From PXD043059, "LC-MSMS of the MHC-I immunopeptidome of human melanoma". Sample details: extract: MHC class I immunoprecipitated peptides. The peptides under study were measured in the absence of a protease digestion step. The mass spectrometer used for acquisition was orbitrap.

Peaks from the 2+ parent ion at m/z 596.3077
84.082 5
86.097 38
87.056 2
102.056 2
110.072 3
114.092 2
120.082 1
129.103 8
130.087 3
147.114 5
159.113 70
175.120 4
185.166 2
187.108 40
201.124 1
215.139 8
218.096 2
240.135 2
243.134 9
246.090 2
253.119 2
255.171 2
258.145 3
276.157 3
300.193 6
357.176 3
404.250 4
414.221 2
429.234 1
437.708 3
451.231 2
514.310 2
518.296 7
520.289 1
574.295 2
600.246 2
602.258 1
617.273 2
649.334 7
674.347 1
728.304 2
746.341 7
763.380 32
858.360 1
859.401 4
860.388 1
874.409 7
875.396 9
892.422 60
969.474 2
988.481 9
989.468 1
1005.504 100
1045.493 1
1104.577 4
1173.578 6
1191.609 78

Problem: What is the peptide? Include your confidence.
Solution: SVIENMNKEK
Reliability: 99%

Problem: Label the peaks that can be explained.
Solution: 84.082 imm(K-NH3), 86.097 imm(L/I), 87.056 imm(N), 102.056 imm(E), 129.103 y_1-H2O, 130.087 y_1-NH3, 147.114 y_1, 159.113 a_2, 187.108 b_2, 215.139 int(IE-CO), 218.096 int(NM-CO), 243.134 int(IE), 246.090 int(NM), 258.145 y_2-H2O, 276.157 y_2, 300.193 b_3, 357.176 int(IEN), 404.250 y_3, 429.234 b_4, 437.708 y_7-H2O²⁺, 518.296 y_4, 649.334 y_5, 763.380 y_6, 874.409 y_7-H2O, 875.396 y_7-NH3, 892.422 y_7, 988.481 y_8-NH3, 1005.504 y_8, 1045.493 b_9, 1104.577 y_9, 1191.609 precursor

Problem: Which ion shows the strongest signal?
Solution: Ion y_8 is the peak at m/z 1005.504: the last 8 residues (IENMNKEK), charge 1+.